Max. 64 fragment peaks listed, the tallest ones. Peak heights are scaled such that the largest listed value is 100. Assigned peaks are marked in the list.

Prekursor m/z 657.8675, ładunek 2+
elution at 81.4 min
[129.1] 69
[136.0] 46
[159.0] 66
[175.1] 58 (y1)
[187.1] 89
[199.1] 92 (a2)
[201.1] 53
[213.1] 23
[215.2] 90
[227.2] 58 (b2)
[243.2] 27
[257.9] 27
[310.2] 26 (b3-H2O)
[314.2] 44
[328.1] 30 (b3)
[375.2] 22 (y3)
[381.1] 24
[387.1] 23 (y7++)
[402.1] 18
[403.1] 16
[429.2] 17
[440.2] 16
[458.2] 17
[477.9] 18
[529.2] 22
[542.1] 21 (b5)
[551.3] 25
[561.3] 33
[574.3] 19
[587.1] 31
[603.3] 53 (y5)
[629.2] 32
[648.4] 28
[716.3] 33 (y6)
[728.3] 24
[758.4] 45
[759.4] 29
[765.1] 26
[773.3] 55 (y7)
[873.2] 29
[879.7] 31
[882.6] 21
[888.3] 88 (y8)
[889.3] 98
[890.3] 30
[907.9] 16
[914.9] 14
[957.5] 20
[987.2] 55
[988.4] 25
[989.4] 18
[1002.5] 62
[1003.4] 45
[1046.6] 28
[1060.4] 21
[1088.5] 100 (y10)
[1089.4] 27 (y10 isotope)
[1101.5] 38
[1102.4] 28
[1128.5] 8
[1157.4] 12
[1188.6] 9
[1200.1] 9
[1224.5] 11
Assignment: ILTVDGIIDEAR
Confidence: high, 99%
Elemental formula: C57H99N15O20 | Calculated monoisotopic mass: 1313.7191 Da | Precursor error: +1.0 ppm | Backbone bonds with an ion: 8 of 11 | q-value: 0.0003 | Stretches of unproven order: I8-D9, E10-A11

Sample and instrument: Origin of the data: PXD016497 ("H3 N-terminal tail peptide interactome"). Material from Xenopus laevis was analysed. Recorded for this sample: material: egg extract; extract: biotinylated H3.3 N-terminal tail peptide pull-down, streptavidin beads. The protein sample was treated with trypsin for digestion. Instrument: Orbitrap Fusion (fragmentation by HCD). Fragment tolerance: 0.5 m/z.